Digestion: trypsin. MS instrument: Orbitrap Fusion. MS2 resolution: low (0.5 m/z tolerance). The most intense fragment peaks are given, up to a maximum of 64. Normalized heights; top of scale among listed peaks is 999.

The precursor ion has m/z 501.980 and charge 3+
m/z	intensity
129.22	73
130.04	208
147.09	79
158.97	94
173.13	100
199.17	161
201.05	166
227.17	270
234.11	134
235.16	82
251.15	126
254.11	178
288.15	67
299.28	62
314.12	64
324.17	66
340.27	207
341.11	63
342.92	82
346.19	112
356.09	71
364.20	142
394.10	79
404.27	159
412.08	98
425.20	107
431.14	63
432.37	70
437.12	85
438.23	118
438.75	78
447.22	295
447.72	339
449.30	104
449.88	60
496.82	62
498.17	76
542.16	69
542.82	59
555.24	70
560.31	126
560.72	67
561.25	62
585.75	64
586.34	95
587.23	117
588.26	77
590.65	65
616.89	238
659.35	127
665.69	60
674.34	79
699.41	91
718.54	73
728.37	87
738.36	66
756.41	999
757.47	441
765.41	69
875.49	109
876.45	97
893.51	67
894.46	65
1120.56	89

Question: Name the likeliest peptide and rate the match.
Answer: {"ASLLLIHPVGVGLSK": 0.99}

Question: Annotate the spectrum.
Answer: 756.41 is y8; 757.47 is y8 iso1; 447.72 is y9 2+; 616.89 is y12 2+; 130.04 is y1-NH3; 254.11 is b3-H2O; 404.27 is y4; 234.11 is y2; 659.35 is y7; 560.31 is y6; 438.23 is y9-H2O 2+; 875.49 is y9-H2O; 449.30 is y13 3+; 158.97 is b2; 147.09 is y1; 498.17 is b5; 893.51 is y9

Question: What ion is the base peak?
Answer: It is y8 at m/z 756.41: the last 8 residues (PVGVGLSK), charge 1+.

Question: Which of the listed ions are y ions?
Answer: y1, y2, y4, y6, y7, y8, y9, y12 and y13.

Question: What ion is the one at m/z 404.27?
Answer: Ion y4 is the peak at m/z 404.27: the last 4 residues (GLSK), charge 1+.